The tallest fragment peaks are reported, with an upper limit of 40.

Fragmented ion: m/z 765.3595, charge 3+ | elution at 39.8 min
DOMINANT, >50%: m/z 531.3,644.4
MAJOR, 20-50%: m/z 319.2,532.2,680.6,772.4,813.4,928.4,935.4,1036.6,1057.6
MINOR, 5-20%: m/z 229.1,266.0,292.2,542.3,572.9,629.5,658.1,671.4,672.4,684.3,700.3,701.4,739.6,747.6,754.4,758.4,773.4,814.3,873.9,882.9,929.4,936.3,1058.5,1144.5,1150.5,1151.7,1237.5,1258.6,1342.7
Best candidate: ERQQSALDESNTYQLPDGSR (secure, 99%)
Molecular formula: C93H148N30O38; Theoretical neutral mass: 2293.0571 Da; Precursor mass error: -0.2 ppm; Matched intensity: 87%; Backbone bonds with an ion: 13 of 19; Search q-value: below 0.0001; Protein: Actin-like protein 8 (ACTL8, Q9H568); Residues whose order the peaks leave open: E1-Q4, P16-D17, G18-R20
Matched peaks: 319.2 y3, 531.3 y5, 266.0 y5^2, 644.4 y6, 772.4 y7, 935.4 y8, 1036.6 y9, 1150.5 y10, 1237.5 y11, 684.3 y12^2, 542.3 b4, 629.5 b5, 700.3 b6, 813.4 b7, 928.4 b8, 1057.6 b9, 1144.5 b10, 572.9 b10^2, 1258.6 b11, 680.6 b12^2, 882.9 b15^2, 754.4 y7-H2O, 671.4 b12-H2O^2, 873.9 b15-NH3^2 or b15-H2O^2, 532.2 y5 iso1, 773.4 y7 iso1, 814.3 b7 iso1, 929.4 b8 iso1, 936.3 y8 iso1, 1058.5 b9 iso1

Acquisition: Organisms in this study: Homo sapiens and Mus musculus. Proteolysis: trypsin. How were the spectra acquired? On Orbitrap Fusion Lumos, using HCD. Low-resolution MS/MS; allow 0.5 m/z on fragment masses.